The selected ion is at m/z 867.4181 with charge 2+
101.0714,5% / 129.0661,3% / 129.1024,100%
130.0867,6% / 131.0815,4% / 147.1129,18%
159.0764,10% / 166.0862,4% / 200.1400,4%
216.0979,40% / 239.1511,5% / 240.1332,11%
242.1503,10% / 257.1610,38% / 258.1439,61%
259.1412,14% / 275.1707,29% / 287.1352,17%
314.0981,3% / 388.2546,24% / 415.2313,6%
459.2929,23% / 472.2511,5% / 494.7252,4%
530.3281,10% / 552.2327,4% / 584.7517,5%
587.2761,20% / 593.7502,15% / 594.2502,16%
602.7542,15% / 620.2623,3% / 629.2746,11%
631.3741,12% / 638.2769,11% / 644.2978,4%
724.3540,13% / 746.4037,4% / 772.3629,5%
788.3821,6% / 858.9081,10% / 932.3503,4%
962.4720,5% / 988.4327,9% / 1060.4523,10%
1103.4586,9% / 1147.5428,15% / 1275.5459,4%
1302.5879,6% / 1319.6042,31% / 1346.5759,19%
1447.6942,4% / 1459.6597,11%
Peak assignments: 101.07 -> imm(Q), 129.07 -> int AG, 129.10 -> y(1)-H2O, 130.09 -> y(1)-NH3, 131.08 -> a(2), 147.11 -> y(1), 159.08 -> b(2), 200.14 -> int AK, 216.10 -> b(3), 242.15 -> int IQ, 257.16 -> y(2)-H2O, 258.14 -> y(2)-NH3, 259.14 -> a(4), 275.17 -> y(2), 287.14 -> b(4), 388.25 -> y(3), 415.23 -> b(5), 459.29 -> y(4), 472.25 -> b(6), 494.73 -> b(11)++, 530.33 -> y(5), 552.23 -> b(12)++, 587.28 -> b(7), 593.75 -> b(13)-H2O++, 594.25 -> b(13)-NH3++, 602.75 -> b(13)++, 629.27 -> b(14)-H2O++, 631.37 -> y(6), 638.28 -> b(14)++, 644.30 -> b(8), 724.35 -> y(14)++, 746.40 -> y(7), 772.36 -> b(9), 788.38 -> y(16)++, 858.91 -> parent-NH3++, 962.47 -> y(9), 988.43 -> b(11), 1103.46 -> b(12), 1147.54 -> y(11), 1275.55 -> b(14), 1302.59 -> y(13)-NH3, 1319.60 -> y(13), 1346.58 -> b(15), 1447.69 -> y(14), 1459.66 -> b(16)
Matches:
- SAGAKGDGQTDDTAAIQK: high, 99%
Mods: none
Chemical formula: C69H116N22O30
Calculated monoisotopic mass: 1732.8228 Da
Precursor mass error: -0.6 ppm
Share of listed intensity explained: 94%
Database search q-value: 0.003
Precursor neutral mass: 1732.822 Da
Residues whose order the peaks leave open: S1-A2, T10-D11

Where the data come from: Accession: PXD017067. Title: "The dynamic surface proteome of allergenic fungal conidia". The proteins had been digested by trypsin. Instrument | Q Exactive.